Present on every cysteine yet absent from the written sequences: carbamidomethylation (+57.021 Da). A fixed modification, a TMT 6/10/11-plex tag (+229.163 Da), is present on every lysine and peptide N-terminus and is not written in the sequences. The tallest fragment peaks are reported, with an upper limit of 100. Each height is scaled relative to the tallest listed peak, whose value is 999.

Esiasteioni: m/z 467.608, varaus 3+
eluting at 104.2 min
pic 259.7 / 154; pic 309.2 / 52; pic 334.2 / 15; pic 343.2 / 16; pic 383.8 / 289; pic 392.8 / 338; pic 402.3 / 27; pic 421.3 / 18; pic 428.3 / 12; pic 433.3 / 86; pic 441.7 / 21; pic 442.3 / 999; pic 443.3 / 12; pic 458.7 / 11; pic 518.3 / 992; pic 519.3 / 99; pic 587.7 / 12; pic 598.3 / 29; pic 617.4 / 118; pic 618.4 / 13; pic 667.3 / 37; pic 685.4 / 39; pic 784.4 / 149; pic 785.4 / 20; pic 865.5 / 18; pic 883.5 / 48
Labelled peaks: y3 at 421.3, y4 at 518.3, y4++ at 259.7, y5 at 617.4, y5++ at 309.2, b4 at 598.3, b5 at 685.4, b6 at 784.4, b6++ at 392.8, b7 at 883.5, b7++ at 442.3, b5-H2O at 667.3, b6-H2O++ at 383.8, b7-H2O++ at 433.3, y4 iso1 at 519.3, y5 iso1 at 618.4, b6 iso1 at 785.4
Putative IDs: {"EAPASVVPFVR": "99%"}
Cleavages seen: 5 of 10 | From protein: Ubiquitin carboxyl-terminal hydrolase 39 (USP39, Q53GS9) | Location: 61-71 | Organism: Homo sapiens | Order not shown by the fragments: E1-A4, F9-R11

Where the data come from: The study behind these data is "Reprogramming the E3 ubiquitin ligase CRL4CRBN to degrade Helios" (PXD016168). The biological source of the sample is Homo sapiens. Experimental condition: run type: fraction series; strain: Jurkat; material: cells; health: T-cell acute lymphoblastic leukemia cell line; time: 4 hours; tmt channels: vehicle (DMSO) x3, ALV1 1 µM, ALV2 1 µM; fraction: 5. Protease for the digest: trypsin. Mass spectrometer Orbitrap Fusion Lumos, fragmentation CID. Fragment tolerance: 0.5 m/z.